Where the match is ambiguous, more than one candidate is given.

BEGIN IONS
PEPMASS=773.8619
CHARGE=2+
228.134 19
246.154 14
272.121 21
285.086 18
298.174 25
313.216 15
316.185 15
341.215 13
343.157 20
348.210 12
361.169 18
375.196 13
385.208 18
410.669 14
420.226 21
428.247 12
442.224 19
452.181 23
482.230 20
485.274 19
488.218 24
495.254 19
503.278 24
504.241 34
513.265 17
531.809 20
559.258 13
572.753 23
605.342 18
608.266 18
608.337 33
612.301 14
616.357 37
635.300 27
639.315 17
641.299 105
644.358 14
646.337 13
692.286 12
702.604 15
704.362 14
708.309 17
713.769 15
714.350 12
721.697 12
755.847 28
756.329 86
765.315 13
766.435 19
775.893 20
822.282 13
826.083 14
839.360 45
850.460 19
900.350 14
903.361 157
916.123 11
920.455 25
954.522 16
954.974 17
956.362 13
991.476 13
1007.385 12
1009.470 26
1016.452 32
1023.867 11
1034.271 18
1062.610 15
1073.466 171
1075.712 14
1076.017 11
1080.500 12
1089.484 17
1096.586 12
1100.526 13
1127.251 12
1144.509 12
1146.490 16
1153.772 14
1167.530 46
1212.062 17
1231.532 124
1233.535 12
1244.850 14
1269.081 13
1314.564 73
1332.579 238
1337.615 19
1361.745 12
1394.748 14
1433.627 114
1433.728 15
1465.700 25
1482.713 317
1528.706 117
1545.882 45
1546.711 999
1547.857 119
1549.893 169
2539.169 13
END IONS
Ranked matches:
* LTTSAGIM(+15.99)DHEEAR, very strong, 99%
Chemical formula: C62H103N19O25S; Precursor error: -0.0 ppm; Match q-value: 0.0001; Protein match: Small ribosomal subunit protein uS8 (Rps15a, P62245); Observed mass: 1545.709 Da; Cleavage: one end was not made by the enzyme
Annotated peaks: 246.15 is y2 | 375.20 is y3 | 504.24 is y4 | 641.30 is y5 | 756.33 is y6 | 903.36 is y7 | 452.18 is y7^2 | 1016.45 is y8 | 1073.47 is y9 | 1144.51 is y10 | 572.75 is y10^2 | 1231.53 is y11 | 1332.58 is y12 | 1433.63 is y13 | 316.19 is b3 | 644.36 is b7 | 839.36 is y7-64 | 1009.47 is y9-64 | 1080.50 is y10-64 | 1167.53 is y11-64 | 1314.56 is y12-18 | 708.31 is y13-18^2 | 298.17 is b3-18 | 385.21 is b4-18 | 513.27 is b6-18 | 1546.71 is precursor | 361.17 is internal-TTSA

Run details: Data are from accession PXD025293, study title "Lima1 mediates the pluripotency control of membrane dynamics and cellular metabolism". organism=Mus musculus. The study examines the role of Lima1 in mouse embryos and pluripotent stem cells, including its control by the naive pluripotency circuit and its function in membrane blebbing and mitochondrial energetics. This proteomics dataset identifies potential Lima1 interactors by proximity-dependent biotinylation followed by enrichment of biotinylated peptides. Protein cleavage by trypsin. The instrument used was timsTOF Pro. Multiply charged fragments may be listed at their singly charged m/z, since the data were charge-deconvoluted.